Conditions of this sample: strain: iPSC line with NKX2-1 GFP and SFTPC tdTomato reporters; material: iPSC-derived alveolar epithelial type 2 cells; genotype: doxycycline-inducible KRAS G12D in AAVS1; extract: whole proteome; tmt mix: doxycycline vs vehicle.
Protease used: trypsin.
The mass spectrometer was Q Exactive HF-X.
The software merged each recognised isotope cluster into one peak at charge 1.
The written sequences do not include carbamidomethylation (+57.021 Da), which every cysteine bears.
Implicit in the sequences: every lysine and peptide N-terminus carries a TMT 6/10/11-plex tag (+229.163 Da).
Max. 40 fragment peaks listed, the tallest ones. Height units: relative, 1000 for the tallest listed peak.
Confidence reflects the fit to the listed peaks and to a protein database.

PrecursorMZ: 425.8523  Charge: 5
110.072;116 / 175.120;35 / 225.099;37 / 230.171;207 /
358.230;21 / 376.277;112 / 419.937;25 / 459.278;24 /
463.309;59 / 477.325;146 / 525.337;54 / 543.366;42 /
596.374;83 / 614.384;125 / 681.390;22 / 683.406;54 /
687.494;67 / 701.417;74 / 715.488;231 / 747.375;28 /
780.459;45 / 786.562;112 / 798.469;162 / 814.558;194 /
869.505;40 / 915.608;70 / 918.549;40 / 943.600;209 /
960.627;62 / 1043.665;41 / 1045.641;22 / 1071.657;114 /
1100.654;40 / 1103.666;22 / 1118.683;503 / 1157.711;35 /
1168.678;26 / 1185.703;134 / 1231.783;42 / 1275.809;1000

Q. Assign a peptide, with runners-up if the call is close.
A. QKVEQNAAPSHTK
Conf.: firm, 99%

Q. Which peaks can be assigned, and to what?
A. {"b2+": 715.488, "b4+": 943.600, "whole tag": 230.171, "b3+": 814.558, "y5+": 798.469, "y2+": 477.325, "b6+": 1185.703, "y3+": 614.384, "imm H": 110.072, "b5+": 1071.657, "y1+": 376.277, "a3+": 786.562, "y3-H2O+": 596.374, "y4+": 701.417, "a4+": 915.608, "a2+": 687.494, "y4-H2O+": 683.406, "y5-H2O+": 780.459, "a5+": 1043.665, "y6+": 869.505, "internal SH": 225.099, "a6+": 1157.711, "b6-NH3+": 1168.678, "b1+": 358.230}

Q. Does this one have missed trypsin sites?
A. Missed sites: 1, after K2.

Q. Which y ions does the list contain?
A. y1, y2, y3, y4, y5 and y6.

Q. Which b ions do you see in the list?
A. b1, b2, b3, b4, b5 and b6.

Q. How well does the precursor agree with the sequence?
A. Using the theoretical m/z of 425.8525, one obtains an error of -0.4 ppm.